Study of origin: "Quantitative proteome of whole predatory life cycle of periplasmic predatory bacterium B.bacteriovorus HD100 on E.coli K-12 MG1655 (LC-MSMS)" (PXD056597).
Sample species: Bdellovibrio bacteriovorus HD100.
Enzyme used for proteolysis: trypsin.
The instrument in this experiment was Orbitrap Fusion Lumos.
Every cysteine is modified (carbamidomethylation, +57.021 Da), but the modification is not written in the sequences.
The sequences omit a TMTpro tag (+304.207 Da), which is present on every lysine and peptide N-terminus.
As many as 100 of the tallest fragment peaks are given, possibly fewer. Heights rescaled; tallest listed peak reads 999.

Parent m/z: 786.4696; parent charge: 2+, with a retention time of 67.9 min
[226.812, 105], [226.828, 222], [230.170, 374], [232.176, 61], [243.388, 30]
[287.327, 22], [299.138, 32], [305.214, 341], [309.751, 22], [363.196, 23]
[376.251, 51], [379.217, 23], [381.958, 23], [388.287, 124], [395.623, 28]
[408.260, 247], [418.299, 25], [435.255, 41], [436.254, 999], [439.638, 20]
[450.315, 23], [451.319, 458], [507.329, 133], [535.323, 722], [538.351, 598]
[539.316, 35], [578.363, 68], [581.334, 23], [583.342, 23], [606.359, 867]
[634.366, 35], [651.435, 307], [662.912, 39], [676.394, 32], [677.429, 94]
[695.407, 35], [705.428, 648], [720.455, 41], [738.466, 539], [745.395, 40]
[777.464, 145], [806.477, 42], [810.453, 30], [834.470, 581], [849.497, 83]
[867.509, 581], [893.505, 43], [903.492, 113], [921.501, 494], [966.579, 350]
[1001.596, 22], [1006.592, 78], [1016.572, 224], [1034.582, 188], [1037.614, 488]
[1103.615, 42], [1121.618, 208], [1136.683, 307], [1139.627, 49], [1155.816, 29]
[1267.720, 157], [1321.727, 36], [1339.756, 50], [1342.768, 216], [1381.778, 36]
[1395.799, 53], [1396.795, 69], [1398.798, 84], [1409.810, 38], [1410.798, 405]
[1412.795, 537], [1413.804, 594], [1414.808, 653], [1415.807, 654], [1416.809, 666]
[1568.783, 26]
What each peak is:
305.214,tag ion
408.260,a1
436.254,b1
451.319,y1
507.329,a2
535.323,b2
538.351,y2
578.363,a3
606.359,b3
651.435,y3
677.429,a4
705.428,b4
720.455,y4-H2O
738.466,y4
777.464,parent-H2O^2+
806.477,a5
834.470,b5
849.497,y5-H2O
867.509,y5
893.505,a6
903.492,b6-H2O
921.501,b6
966.579,y6
1006.592,a7
1016.572,b7-H2O
1034.582,b7
1037.614,y7
1103.615,b8-H2O
1121.618,b8
1136.683,y8
Matches:
  MVAVESLSK: 0.99
Modifications: only the fixed ones | Molecular formula: C57[13C]14H124N12[15N]4O20S | Theoretical neutral mass: 1570.9250 Da | Precursor error: -0.2 ppm | Matched intensity: 63% | Bond coverage: 8 of 8 | Protein match: Aminopeptidase N (pepN, Q6MK88) | Location: 854-862 | Neutral mass: 1570.925 Da | Residues the ladder does not order: none